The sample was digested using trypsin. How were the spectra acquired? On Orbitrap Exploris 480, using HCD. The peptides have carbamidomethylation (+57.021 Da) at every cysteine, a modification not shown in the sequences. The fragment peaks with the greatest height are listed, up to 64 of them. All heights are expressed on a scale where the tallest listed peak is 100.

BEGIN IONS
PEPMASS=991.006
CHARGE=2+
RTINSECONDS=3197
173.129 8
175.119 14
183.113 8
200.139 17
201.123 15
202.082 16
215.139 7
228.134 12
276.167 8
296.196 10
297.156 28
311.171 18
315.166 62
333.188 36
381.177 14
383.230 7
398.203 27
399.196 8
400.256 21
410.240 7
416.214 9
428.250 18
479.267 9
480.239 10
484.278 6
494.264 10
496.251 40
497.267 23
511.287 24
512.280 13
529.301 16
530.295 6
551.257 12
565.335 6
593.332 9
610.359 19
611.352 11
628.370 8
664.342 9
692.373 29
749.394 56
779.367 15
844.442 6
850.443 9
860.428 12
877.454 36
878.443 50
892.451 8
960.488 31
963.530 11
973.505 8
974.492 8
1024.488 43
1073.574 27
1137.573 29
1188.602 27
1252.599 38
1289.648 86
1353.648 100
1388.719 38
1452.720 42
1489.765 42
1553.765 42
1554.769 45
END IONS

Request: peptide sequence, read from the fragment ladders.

A neutral mass of 1979.997 Da follows from the precursor at m/z 991.006 with charge 2+.

y ladder as read from the C-terminus, with water plus a proton (19.018) as the base:
y1 175.119: +156.101 = R
y2 276.167: +101.048 = T
y3 333.188: +57.021 = G
y4 496.251: +163.063 = Y
y6 692.373: +196.122 = a mass that would fit P + V
y7 749.394: +57.021 = G
y8 877.454: +128.060 = Q
y9 1024.488: +147.034 = M(+15.99)
y10 1137.573: +113.085 = L/I
y11 1252.599: +115.026 = D
y12 1353.648: +101.049 = T
y13 1452.720: +99.072 = V
y14 1553.765: +101.045 = T
Subtracting the last y ion from MH+: 427.24 = residues left unassigned

b ions in order from the N-terminus, measured from a proton (1.007):
b2 201.123: +200.116 = a mass that would fit L/I + S, or T + V
b3 315.166: +114.043 = N
b4 428.250: +113.084 = L/I
b5 529.301: +101.051 = T
b6 628.370: +99.069 = V
b8 844.442: +216.072 = a mass that would fit D + T, or E + S
b? 1289.648: +445.206 = residues left unassigned

These steps get as far as {200.116}NLTVTDLM[Oxidation]QG{196.122}YGTR, leaving the gaps open. Leu and Ile weigh the same, so both are written L.

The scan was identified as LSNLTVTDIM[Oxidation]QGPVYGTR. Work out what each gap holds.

Gap 200.116 -> LS (200.116)
Gap 196.122 -> PV (196.121)
Peptide mass: 1979.999 Da (calculated).

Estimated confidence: 0.99
Fragment annotation: y1 at 175.119; y2 at 276.167; y3 at 333.188; y4 at 496.251; y6 at 692.373; y7 at 749.394; y8 at 877.454; y9 at 1024.488; y10 at 1137.573; y11 at 1252.599; y12 at 1353.648; y13 at 1452.720; y14 at 1553.765; b2 at 201.123; b3 at 315.166; b4 at 428.250; b5 at 529.301; b6 at 628.370; b8 at 844.442; b12 at 1289.648; y8-NH3 at 860.428; y9-CH4SO at 960.488; y10-CH4SO at 1073.574; y11-CH4SO at 1188.602; y13-CH4SO at 1388.719; y14-CH4SO at 1489.765; b2-H2O at 183.113; b3-H2O at 297.156; b4-H2O at 410.240; b5-H2O at 511.287; b6-H2O at 610.359; a2 at 173.129; a4 at 400.256; internal NL-CO at 200.139; internal SN at 202.082; internal LT at 215.139; internal NL at 228.134; internal SNLT at 416.214; y14 M+1 at 1554.769